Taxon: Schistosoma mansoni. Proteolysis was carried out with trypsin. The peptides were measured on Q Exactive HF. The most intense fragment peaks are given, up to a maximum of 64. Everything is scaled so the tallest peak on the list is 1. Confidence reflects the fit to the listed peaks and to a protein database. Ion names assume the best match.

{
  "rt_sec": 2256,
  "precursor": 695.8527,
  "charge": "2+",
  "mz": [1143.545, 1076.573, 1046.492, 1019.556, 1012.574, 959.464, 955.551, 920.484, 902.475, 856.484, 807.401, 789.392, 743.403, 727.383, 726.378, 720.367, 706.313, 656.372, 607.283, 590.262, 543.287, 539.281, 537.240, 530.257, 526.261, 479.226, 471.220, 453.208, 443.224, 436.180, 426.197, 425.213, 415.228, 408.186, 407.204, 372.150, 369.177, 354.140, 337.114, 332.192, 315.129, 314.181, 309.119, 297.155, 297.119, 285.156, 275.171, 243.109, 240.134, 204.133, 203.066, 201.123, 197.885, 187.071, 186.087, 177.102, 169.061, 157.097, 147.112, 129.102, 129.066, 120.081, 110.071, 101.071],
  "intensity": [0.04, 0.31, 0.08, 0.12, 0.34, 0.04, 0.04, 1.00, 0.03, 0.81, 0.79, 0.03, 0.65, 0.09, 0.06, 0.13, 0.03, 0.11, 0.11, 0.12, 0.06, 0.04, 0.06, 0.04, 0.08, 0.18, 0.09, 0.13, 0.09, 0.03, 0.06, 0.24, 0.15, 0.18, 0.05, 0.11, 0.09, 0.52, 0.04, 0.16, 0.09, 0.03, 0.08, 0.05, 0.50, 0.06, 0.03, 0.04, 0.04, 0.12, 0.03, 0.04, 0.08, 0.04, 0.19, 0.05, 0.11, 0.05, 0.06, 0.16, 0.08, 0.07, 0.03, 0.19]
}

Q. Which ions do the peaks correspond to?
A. 101.071 (Q immonium), 129.066 (int(GA)), 129.102 (y1-H2O), 147.112 (y1), 157.097 (int(GV)), 169.061 (b2-H2O), 186.087 (int(GQ)), 187.071 (b2), 201.123 (int(IS)), 204.133 (y2), 243.109 (int(GQG)), 275.171 (y3), 285.156 (int(QGV)), 297.119 (b3-H2O), 314.181 (y4-H2O), 315.129 (b3), 332.192 (y4), 354.140 (b4-H2O), 372.150 (b4), 415.228 (y5-CH4SO), 443.224 (a5), 453.208 (b5-H2O), 471.220 (b5), 479.226 (y5), 543.287 (y6-CH4SO), 590.262 (y6-NH3), 607.283 (y6), 656.372 (y7-CH4SO), 720.367 (y7), 743.403 (y8-CH4SO), 789.392 (y8-H2O), 807.401 (y8), 856.484 (y9-CH4SO), 902.475 (y9-H2O), 920.484 (y9), 955.551 (y10-CH4SO), 1012.574 (y11-CH4SO), 1019.556 (y10), 1076.573 (y11)

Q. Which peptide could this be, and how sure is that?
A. EGQGVISLQM(+15.99)GAGK
Estimated confidence: secure

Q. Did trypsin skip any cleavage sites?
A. None.

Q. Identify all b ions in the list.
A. b2, b3, b4 and b5.

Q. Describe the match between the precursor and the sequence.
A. Theoretical m/z = 695.8534, thus error = -1.0 ppm.

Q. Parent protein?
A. Calponin (G4LUS0), residues 327 to 340; the same sequence is also encoded elsewhere (other genes: 1).